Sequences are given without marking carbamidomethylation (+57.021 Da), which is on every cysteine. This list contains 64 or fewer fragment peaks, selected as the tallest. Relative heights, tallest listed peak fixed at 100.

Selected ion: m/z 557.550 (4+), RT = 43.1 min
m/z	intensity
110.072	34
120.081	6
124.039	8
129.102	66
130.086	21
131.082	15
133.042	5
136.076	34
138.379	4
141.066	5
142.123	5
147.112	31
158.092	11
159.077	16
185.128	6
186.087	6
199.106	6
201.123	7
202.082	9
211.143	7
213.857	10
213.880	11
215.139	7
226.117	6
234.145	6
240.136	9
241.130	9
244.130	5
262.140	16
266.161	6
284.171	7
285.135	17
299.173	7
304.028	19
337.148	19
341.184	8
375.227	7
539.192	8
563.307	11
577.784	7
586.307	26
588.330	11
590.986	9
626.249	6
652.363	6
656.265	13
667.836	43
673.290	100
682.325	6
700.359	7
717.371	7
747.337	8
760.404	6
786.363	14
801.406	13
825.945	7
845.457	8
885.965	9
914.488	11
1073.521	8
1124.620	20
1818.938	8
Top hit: ASNALTCEKKPIITHSELSK
Confidence in the match: 99%
Chemical formula: C95H163N27O32S
Monoisotopic mass: 2226.1678 Da
Matched intensity: 35%
Organism: Helicobacter cinaedi
Measured neutral mass: 2226.171 Da
Order not shown by the fragments: A1-S2, A4-L5, T6-K10, P11-I12, S16-L18
Explained peaks: 147.11 = y_1, 234.15 = y_2, 563.31 = y_5, 700.36 = y_6, 801.41 = y_7, 914.49 = y_8, 1124.62 = y_10, 885.97 = y_15 2+, 590.99 = y_15 3+, 652.36 = y_17 3+, 159.08 = b_2, 129.10 = y_1-H2O, 130.09 = y_1-NH3, 141.07 = b_2-H2O, 131.08 = a_2, 299.17 = internal NAL, 110.07 = Imm-H, 133.04 = Imm-C(cam)

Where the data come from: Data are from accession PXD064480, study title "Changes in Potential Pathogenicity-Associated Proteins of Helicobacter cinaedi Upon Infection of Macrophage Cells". The sample material stems from Helicobacter cinaedi CCUG 18818 = ATCC BAA-847. Experimental condition: strain: ATCC BAA-847. Protein cleavage by trypsin. The instrument in this experiment was Q Exactive HF.